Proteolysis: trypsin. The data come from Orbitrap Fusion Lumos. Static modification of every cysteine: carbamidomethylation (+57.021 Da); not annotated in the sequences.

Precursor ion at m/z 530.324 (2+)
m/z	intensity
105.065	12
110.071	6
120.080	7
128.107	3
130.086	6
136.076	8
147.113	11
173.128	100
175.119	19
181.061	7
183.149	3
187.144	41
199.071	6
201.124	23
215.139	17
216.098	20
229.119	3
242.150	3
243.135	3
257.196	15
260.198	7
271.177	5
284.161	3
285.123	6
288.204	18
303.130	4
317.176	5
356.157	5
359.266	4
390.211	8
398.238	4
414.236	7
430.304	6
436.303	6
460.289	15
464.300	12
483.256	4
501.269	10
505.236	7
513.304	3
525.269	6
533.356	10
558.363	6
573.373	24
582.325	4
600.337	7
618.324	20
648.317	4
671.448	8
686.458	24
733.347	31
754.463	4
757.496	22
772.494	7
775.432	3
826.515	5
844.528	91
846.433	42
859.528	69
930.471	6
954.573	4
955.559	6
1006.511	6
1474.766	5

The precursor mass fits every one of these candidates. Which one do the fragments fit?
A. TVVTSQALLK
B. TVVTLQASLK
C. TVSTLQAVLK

C
How many b and y ions does each candidate match? 4 for A, 4 for B and 9 for C.

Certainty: very strong, 99%
Peak annotations: 130.086 y1-NH3, 147.113 y1, 173.128 a2, 201.124 b2, 260.198 y2, 359.266 y3, 414.236 int(TLQA), 430.304 y4, 558.363 y5, 671.448 y6, 772.494 y7, 859.528 y8
Probably mixed in: SQSALLSVVR/2 at m/z 530.31, with 175.119 y1, 216.098 b2, 303.130 b3, 460.289 y4, 573.373 y5, 600.337 b6, 686.458 y6, 757.496 y7, 844.528 y8